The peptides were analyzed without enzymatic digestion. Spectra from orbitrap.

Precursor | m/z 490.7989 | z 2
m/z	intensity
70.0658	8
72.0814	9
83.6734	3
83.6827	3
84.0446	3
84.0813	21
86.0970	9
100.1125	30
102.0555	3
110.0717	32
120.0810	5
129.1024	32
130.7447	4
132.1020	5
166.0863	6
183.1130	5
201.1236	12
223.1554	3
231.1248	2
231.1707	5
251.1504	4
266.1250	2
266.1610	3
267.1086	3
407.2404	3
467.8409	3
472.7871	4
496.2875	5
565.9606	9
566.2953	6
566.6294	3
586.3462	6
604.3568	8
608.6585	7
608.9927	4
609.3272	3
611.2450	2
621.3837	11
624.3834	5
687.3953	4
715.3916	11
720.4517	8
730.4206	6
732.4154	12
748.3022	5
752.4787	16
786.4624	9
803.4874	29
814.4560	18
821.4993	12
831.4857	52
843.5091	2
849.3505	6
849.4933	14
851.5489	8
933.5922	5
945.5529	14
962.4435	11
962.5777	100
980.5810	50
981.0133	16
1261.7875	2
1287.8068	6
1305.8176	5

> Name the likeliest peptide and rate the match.
  EVKKHQVL (99%)

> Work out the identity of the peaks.
132.1020 = y1 | 231.1707 = y2 | 496.2875 = y4 | 624.3834 = y5 | 752.4787 = y6 | 851.5489 = y7 | 849.4933 = b7 | 604.3568 = b5-H2O | 732.4154 = b6-H2O | 831.4857 = b7-H2O | 102.0555 = a1 | 201.1236 = a2 | 821.4993 = a7 | 72.0814 = imm(V) | 84.0446 = imm(E-H2O) | 84.0813 = imm(K-NH3) | 86.0970 = imm(L/I) | 110.0717 = imm(H)

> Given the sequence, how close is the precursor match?
Calculation gives m/z 490.7980, hence an error of +1.8 ppm.

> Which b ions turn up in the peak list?
b7.

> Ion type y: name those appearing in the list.
y1, y2, y4, y5, y6 and y7.